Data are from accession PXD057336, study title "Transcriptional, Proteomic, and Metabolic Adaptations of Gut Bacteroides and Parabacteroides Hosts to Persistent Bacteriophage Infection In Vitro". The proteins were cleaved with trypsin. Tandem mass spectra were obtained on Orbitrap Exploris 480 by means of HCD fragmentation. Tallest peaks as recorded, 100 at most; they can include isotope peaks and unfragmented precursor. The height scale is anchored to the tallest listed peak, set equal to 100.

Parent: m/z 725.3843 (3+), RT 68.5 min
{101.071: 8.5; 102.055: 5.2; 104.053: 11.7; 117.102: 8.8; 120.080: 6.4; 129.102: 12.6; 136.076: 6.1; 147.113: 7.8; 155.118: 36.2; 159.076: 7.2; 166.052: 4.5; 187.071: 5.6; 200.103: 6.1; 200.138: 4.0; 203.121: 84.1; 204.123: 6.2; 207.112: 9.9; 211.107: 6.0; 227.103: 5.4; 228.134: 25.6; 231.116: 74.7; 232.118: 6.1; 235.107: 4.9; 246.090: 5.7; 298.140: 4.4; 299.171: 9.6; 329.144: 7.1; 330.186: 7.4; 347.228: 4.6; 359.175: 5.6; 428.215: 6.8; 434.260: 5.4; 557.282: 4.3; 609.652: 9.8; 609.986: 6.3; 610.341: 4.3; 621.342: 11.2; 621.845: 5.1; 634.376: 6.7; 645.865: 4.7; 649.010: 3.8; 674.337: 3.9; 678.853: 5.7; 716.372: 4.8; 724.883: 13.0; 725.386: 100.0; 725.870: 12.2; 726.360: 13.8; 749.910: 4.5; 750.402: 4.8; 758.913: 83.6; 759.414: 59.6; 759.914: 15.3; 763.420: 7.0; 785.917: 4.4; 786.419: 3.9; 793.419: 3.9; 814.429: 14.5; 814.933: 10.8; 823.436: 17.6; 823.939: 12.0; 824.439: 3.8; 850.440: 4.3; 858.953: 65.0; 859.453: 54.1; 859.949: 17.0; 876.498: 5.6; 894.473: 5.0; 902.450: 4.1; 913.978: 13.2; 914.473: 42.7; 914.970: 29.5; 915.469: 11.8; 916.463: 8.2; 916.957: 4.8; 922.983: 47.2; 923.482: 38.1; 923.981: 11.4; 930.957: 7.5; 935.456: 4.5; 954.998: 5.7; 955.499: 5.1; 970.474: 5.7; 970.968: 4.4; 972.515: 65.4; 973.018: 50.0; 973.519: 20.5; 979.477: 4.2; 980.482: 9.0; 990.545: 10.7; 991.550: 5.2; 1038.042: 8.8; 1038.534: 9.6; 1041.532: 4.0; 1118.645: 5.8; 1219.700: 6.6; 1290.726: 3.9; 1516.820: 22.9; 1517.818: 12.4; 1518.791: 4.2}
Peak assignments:
mz,ion
147.113,y1 +K
347.228,y3 +SI
434.260,y4 +S
634.376,y6 +SL
763.420,y7 +E
876.498,y8 +L
990.545,y9 +N
1118.645,y10 +K
1219.700,y11 +T
610.341,y11++
1290.726,y12 +A
645.865,y12++
1516.820,y14 +PE
758.913,y14++
823.436,y15++ +E
858.953,y16++ +A
922.983,y17++ +Q
972.515,y18++ +V
1038.042,y19++ +M
231.116,b2 +VM
330.186,b3 +V
129.102,y1-H2O
749.910,y14-H2O++
750.402,y14-NH3++
814.429,y15-H2O++
850.440,y16-NH3++
913.978,y17-H2O++
203.121,a2
725.386,precursor+++
200.103,QA internal
200.138,VQ-CO internal
227.103,EP internal
228.134,VQ internal
298.140,AEP internal
299.171,VQA internal
329.144,QAE internal
359.175,MVQ internal
428.215,VQAE internal
101.071,imm. Q
102.055,imm. E
104.053,imm. M
204.123,a2 13C
232.118,b2 13C
759.414,y14++ 13C
759.914,y14++ 13C2
814.933,y15-H2O++ 13C
823.939,y15++ 13C
824.439,y15++ 13C2
859.453,y16++ 13C
859.949,y16++ 13C2
923.482,y17++ 13C
923.981,y17++ 13C2
973.018,y18++ 13C
973.519,y18++ 13C2
991.550,y9 13C
1517.818,y14 13C
Proposed peptide: VMVQAEPEATKNLESLSSIK
Reliability: firm, 99%
Lower-ranked matches: none in contention
Chemical formula: C93H160N24O33S | Calculated monoisotopic mass: 2173.1300 Da | Matched intensity: 75% | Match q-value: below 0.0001 | Measured neutral mass: 2173.131 Da